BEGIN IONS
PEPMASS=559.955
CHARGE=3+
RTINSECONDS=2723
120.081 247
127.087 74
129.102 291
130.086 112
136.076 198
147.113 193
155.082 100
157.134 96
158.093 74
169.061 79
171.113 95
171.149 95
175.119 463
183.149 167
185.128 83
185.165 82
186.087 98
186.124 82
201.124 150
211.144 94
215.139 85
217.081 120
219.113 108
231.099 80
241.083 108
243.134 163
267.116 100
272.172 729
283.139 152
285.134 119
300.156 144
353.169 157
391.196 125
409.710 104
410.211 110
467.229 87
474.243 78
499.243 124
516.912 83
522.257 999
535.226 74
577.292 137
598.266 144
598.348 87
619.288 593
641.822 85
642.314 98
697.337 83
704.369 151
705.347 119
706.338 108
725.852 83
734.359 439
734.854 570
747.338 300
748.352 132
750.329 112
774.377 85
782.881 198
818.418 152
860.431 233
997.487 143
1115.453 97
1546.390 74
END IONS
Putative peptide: LPGQEGVHIQPMSER, probability 99%
Modifications: none
Monoisotopic mass: 1676.8304 Da
Matched intensity: 44%
Cleavages seen: 10 of 14
Source protein: Prickle-like protein 2 (Prickle2, Q80Y24)
Residues whose order the peaks leave open: G3-Q4, G6-V7, P11-M12, S13-E14
Fragment matches: 158.09 [y1-NH3+]; 175.12 [y1+]; 183.15 [a2+]; 211.14 [b2+]; 283.14 [PGQ internal]; 391.20 [y3+]; 409.71 [b8++]; 499.24 [y8++]; 522.26 [y14+++]; 577.29 [y10++]; 619.29 [y5+]; 641.82 [y11++]; 697.34 [y12-NH3++]; 725.85 [y13-NH3++]; 734.36 [y13++]; 747.34 [y6+]; 774.38 [y14-NH3++]; 782.88 [y14++]; 818.42 [b8+]; 860.43 [y7+]; 997.49 [y8+]

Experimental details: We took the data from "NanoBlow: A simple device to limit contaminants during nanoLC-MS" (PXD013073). The sample analysed here came from Mus musculus. The protein sample was treated with trypsin for digestion. Run on Q Exactive, fragmented with HCD.